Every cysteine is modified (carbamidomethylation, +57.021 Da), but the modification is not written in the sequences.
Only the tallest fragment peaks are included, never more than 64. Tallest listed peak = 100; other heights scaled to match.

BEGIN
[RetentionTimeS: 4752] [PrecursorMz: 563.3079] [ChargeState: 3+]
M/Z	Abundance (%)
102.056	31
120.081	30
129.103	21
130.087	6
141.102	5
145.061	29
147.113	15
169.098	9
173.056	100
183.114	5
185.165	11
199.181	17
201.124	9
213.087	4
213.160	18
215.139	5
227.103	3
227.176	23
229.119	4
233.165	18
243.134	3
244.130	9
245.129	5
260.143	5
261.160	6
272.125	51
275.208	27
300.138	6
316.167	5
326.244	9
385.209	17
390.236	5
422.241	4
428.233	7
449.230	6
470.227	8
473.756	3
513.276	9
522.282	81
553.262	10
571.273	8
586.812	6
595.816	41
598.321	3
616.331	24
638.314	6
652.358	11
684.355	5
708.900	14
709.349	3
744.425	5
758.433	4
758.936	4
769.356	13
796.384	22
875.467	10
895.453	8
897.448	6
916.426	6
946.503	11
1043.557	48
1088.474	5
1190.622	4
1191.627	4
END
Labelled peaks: 102.056 [immonium E]; 120.081 [immonium F]; 129.103 [y1-H2O]; 130.087 [y1-NH3]; 141.102 [PA-CO internal]; 145.061 [a1]; 147.113 [y1]; 169.098 [PA internal]; 173.056 [b1]; 185.165 [VL-CO internal]; 199.181 [LL-CO internal]; 213.160 [VL internal]; 227.103 [PE internal]; 227.176 [LL internal]; 233.165 [LF-CO internal]; 244.130 [a2]; 245.129 [FP internal]; 260.143 [y4++]; 261.160 [LF internal]; 272.125 [b2]; 275.208 [y2]; 300.138 [PAM internal]; 316.167 [FPA internal]; 326.244 [VLL internal]; 385.209 [b3]; 390.236 [y3]; 428.233 [PAMK internal]; 470.227 [KPED internal]; 473.756 [y8++]; 513.276 [y9-H2O++]; 522.282 [y9++]; 586.812 [y10-H2O++]; 595.816 [y10++]; 598.321 [y5-H2O]; 616.331 [y5]; 652.358 [y11++]; 708.900 [y12++]; 744.425 [y6]; 758.433 [y13++]; 758.936 [y13++ isotope]; 875.467 [y7]; 946.503 [y8]; 1043.557 [y9]; 1190.622 [y10]; 1191.627 [y10 isotope]
Assignment: [Carbamyl]-EVLLFPAMKPEDKK (confidence 99%)
Elemental formula: C77H126N18O22S
Matched intensity: 85%
Cleavages seen: 13 of 13
Species: Homo sapiens

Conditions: Organism(s): Homo sapiens. The proteins had been digested by trypsin. The method of fragmentation was HCD.